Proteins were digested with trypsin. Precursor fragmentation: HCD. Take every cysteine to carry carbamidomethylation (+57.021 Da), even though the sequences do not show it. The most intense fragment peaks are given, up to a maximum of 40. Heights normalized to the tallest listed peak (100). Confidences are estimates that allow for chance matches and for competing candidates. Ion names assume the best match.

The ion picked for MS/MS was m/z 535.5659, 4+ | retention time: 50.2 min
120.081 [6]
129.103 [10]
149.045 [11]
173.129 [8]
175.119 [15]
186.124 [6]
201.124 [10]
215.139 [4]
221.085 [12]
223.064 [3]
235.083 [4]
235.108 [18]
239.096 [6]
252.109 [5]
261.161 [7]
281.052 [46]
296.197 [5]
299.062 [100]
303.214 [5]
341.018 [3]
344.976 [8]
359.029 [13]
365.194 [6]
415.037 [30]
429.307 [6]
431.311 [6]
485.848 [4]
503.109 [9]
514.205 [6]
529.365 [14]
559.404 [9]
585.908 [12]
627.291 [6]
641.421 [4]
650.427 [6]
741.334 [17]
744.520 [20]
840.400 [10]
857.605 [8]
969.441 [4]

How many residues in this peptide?
A total of 18 residues.

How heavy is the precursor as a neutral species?
Taking the proton mass 1.00728 off the m/z and then multiplying by 4 gives 2138.234 Da.

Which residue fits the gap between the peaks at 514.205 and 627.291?
The match is leucine or isoleucine (L/I): gap 113.086, residue mass 113.084.

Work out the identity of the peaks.
y1 175.119
y2 303.214
y3 431.311
y4 559.404
y6 744.520
y7 857.605
y7^2+ 429.307
y8^2+ 485.848
y9^2+ 529.365
y10^2+ 585.908
y11^2+ 650.427
b4 514.205
b5 627.291
b6 741.334
b7 840.400
b8 969.441
y11-H2O^2+ 641.421
a2 235.108
int NHI 365.194
imm F 120.081

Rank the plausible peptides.
#1 DFNHINVELSLLGKKKKR, probability 99%

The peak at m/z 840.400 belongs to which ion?
Peak m/z 840.400 -> b7: the first 7 residues (DFNHINV), charge 1+.

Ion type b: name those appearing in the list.
b4, b5, b6, b7 and b8.

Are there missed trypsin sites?
Yes, 4: after K14, K15, K16 and K17.

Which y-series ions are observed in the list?
y1, y2, y3, y4, y6, y7, y8, y9, y10 and y11.